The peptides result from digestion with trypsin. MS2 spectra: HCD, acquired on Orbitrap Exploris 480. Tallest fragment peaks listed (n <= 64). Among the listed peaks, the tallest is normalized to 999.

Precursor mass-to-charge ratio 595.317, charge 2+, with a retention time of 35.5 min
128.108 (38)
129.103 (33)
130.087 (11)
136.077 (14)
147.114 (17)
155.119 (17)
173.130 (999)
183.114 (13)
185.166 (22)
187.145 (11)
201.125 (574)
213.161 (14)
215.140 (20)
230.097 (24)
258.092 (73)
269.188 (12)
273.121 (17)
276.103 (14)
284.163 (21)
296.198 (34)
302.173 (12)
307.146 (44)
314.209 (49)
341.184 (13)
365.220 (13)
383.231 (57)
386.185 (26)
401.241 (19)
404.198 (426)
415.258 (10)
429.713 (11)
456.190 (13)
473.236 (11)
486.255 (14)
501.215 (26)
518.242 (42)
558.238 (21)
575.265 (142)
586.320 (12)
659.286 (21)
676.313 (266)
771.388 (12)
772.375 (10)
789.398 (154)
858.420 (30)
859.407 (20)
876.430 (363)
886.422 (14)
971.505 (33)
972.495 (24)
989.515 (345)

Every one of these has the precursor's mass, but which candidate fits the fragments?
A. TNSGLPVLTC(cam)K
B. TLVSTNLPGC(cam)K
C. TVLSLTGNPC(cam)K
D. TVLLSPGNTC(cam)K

Best fit: C
Number of matched b and y ions: 3 for A, 7 for B, 12 for C and 7 for D.

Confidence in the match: 0.99
Fragment matches:
129.103: y1-H2O
130.087: y1-NH3
147.114: y1
173.130: a2
183.114: b2-H2O
185.166: int(VL-CO)
187.145: int(LT-CO)
201.125: b2
213.161: int(VL)
215.140: int(LT)
230.097: int(PC(cam)-CO)
258.092: int(PC(cam))
273.121: int(TGN)
284.163: int(SLT-H2O)
296.198: b3-H2O
302.173: int(SLT)
307.146: y2
314.209: b3
383.231: b4-H2O
386.185: y3-H2O
401.241: b4
404.198: y3
415.258: int(LSLT)
429.713: y8-H2O^2
486.255: y9-H2O^2
501.215: y4-NH3
518.242: y4
558.238: y5-NH3
575.265: y5
586.320: p-H2O^2
659.286: y6-NH3
676.313: y6
771.388: y7-H2O
772.375: y7-NH3
789.398: y7
858.420: y8-H2O
859.407: y8-NH3
876.430: y8
971.505: y9-H2O
972.495: y9-NH3
989.515: y9